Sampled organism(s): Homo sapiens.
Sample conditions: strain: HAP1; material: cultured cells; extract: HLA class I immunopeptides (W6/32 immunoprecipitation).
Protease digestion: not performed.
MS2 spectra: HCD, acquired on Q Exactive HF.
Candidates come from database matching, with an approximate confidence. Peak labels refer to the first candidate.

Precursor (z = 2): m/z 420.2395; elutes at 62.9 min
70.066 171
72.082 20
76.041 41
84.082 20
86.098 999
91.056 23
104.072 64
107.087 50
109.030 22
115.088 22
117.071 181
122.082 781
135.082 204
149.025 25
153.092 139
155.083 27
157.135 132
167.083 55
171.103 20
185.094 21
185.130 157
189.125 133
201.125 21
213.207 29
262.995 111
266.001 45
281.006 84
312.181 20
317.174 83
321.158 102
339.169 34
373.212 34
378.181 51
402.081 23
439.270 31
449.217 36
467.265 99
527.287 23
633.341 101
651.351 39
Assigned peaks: 76.04 -> y1, 189.13 -> y2, 373.21 -> y4, 527.29 -> y6, 185.13 -> b2, 467.27 -> b6, 651.35 -> b8, 633.34 -> b8-H2O, 157.14 -> a2, 439.27 -> a6, 155.08 -> int(GP), 167.08 -> int(PS-H2O), 185.09 -> int(PS), 201.13 -> int(SL), 339.17 -> int(PGPS), 70.07 -> P immonium, 86.10 -> L/I immonium
Assignment: LAAGPGPSLG [99%]
Modified residues: none
Calculated monoisotopic mass: 838.4549 Da
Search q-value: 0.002
From protein: Insulin-like growth factor-binding protein 4 (IGFBP4, P22692)
Location: 12-21
Taxon: Homo sapiens
Measured neutral mass: 838.464 Da